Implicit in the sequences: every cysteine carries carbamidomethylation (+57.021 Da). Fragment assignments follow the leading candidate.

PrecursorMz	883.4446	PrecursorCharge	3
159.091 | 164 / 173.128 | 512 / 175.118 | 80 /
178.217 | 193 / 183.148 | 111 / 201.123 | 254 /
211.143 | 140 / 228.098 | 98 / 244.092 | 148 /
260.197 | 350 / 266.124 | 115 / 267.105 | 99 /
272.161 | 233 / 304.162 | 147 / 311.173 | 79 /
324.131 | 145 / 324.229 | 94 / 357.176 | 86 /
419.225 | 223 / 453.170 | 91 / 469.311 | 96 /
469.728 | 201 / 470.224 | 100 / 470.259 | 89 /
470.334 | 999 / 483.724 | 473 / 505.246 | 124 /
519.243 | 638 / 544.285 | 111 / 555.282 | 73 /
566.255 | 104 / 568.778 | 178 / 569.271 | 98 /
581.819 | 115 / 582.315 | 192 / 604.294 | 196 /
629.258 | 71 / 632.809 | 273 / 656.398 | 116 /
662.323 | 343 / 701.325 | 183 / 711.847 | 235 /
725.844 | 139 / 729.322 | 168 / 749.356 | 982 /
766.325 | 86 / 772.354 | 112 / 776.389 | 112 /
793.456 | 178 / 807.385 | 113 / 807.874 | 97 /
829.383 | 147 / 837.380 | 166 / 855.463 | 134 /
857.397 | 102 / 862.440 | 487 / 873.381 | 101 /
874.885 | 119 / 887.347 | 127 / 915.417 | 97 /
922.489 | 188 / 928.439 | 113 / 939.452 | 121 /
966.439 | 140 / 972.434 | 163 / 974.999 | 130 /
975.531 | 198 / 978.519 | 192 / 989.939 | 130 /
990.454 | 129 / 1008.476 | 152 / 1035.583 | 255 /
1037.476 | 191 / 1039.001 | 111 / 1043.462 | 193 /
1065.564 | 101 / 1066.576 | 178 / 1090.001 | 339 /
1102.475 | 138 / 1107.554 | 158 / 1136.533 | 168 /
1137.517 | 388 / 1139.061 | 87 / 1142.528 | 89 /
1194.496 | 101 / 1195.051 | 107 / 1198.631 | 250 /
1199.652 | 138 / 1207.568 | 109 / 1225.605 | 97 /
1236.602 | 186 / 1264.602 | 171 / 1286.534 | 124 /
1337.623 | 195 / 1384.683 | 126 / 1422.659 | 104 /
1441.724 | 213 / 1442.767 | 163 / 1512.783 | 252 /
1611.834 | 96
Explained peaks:
260.197 y2+ +LK
470.334 y4+ +PL
656.398 y6+ +AD
793.456 y7+ +H
922.489 y8+ +E
1035.583 y9+ +L
1198.631 y10+ +Y
1441.724 y12+ +GW
1512.783 y13+ +A
1611.834 y14+ +V
1107.554 y20++
201.123 b2+ +TV
272.161 b3+ +A
701.325 b6+ +YHE
772.354 b7+ +A
829.383 b8+ +G
966.439 b9+ +H
483.724 b9++
1037.476 b10+ +A
519.243 b10++
1136.533 b11+ +V
568.778 b11++
1207.568 b12+ +A
604.294 b12++
1264.602 b13+ +G
632.809 b13++
725.844 b14++ +W
807.385 b15++ +Y
928.439 b17++ +LE
1090.001 b20++ +HAD
1195.051 b22++ +PL
173.128 a2+
1236.602 a13+
183.148 int(PL-CO)
211.143 int(PL)
266.124 int(AGH)
324.131 int(HAD)
324.229 int(PLL)
453.170 int(EHAD)
159.091 imm W
Candidate: TVAYHEAGHAVAGWYLEHADPLLK - 99%
Monoisotopic mass: 2647.3183 Da; Mass error: -2.4 ppm; Share of listed intensity explained: 49%; Bonds covered: 18 of 23; Protein: Mitochondrial inner membrane m-AAA protease component AFG3L2 (AFG3L2, Q9Y4W6); Precursor neutral mass: 2647.312 Da; Residues whose order the peaks leave open: T1-V2, H5-E6, A19-D20, P21-L22, L23-K24

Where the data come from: Organism of origin: Homo sapiens. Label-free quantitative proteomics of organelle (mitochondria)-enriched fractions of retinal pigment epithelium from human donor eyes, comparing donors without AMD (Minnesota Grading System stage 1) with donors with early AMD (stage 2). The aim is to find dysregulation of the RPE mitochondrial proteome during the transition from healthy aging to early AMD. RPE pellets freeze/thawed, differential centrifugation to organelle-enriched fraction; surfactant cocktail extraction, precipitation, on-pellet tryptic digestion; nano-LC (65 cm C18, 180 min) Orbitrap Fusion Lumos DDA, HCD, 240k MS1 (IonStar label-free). Sample details: material: retinal pigment epithelium, organelle-enriched fraction; clinical group: early AMD (Minnesota Grading System stage 2). enzyme=trypsin. The instrument used was Orbitrap Fusion Lumos.